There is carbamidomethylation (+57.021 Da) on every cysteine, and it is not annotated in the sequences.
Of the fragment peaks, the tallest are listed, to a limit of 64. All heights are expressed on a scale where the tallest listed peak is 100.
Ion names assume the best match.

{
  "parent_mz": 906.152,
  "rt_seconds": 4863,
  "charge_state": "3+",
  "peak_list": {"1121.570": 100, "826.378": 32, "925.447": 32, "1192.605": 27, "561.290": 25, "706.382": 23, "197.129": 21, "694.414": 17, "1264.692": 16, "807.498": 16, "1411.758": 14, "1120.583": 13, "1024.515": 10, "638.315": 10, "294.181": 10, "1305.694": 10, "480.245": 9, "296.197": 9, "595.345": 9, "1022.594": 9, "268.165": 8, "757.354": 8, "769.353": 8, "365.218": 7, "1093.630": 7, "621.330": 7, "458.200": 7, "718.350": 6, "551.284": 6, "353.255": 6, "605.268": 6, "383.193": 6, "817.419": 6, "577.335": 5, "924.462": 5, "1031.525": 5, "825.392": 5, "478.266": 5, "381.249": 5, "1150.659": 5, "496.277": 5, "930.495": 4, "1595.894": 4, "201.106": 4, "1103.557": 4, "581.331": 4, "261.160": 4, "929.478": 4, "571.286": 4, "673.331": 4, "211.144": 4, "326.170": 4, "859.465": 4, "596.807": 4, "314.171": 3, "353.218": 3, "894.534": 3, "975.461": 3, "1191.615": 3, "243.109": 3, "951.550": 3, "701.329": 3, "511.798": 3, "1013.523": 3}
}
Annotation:
internal PV: 197.129
internal PI: 211.144
internal AGN: 243.109
internal FL: 261.160
b3: 268.165
y2: 294.181
internal PVV: 296.197
internal DVV: 314.171
internal PID: 326.170
internal PVVG: 353.218
a4: 353.255
y3: 365.218
b4: 381.249
internal GPID: 383.193
b5-H2O: 478.266
y4: 480.245
b5: 496.277
y5: 551.284
y11++: 561.290
b6-H2O: 577.335
b6: 595.345
y12++: 596.807
y6: 638.315
b7: 694.414
y7: 769.353
b8: 807.498
y8: 826.378
b9: 894.534
y9: 925.447
b10: 951.550
b11: 1022.594
y10: 1024.515
b12: 1093.630
y11-H2O: 1103.557
y11: 1121.570
b13: 1150.659
y12: 1192.605
b14: 1264.692
y13: 1305.694
b15: 1411.758
b17: 1595.894
Ranking:
#1 LGPIDVVISGAAGNFLAPVVGMSAN(+0.98)AFK, very strong
PTMs: deamidation on N25 | Formula: C124H198N30O36S | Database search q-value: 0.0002 | Protein: SDR family oxidoreductase (H16_A3592, Q0K5S1) | Species: Cupriavidus necator | Neutral mass: 2715.434 Da | Order not fixed by the main ion series: L1-P3, F27-K28

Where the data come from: Organism of origin: Cupriavidus necator H16. Sample details: strain: H16 (DSM 428); genome: GCA_000009285.2; material: whole cells; setting: chemostat steady state; medium: minimal medium, ammonium limitation (fructose carbon source); dilution rate: 0.20 per hour. Proteins were cut into peptides with trypsin. The mass spectrometer used was Q Exactive HF, with HCD as the fragmentation method.